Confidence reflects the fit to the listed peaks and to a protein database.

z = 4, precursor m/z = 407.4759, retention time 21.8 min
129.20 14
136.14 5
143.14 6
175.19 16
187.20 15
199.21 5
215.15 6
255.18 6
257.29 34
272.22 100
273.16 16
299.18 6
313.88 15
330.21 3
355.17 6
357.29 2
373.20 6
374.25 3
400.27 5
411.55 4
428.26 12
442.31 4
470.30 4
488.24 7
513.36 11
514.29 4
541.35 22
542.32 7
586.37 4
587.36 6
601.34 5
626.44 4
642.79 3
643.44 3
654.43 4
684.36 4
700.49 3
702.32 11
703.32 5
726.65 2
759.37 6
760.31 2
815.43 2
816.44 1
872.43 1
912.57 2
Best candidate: GQLTNIVSPTAATTPR
Estimated confidence: confident, 98%
Mods: none
Molecular formula: C69H119N21O24
Theoretical neutral mass: 1625.8737 Da
Precursor mass error: +0.5 ppm
Intensity explained: 39%
Source protein: Neuron navigator 1 (Nav1, Q8CH77)
Neutral mass: 1625.874 Da
Residues the ladder does not order: G1-L3, N5-T13
Interpreted peaks: 175.19 is y1+ | 187.20 is y3++ | 255.18 is y2-NH3+ | 272.22 is y2+ | 299.18 is b3+ | 373.20 is y3+ | 400.27 is b4+ | 442.31 is y9-H2O++ | 700.49 is y7-NH3+

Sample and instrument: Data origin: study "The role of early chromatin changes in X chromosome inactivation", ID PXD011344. Sample species: Mus musculus. The sample: strain: TX1072 female embryonic stem cell line or derived clone; material: embryonic stem cell nuclear extract; extract: anti-FLAG immunoprecipitation, on-bead digest. The sample was digested using trypsin. Instrument: Orbitrap Fusion; fragmentation: HCD. Fragment tolerance: 0.5 m/z.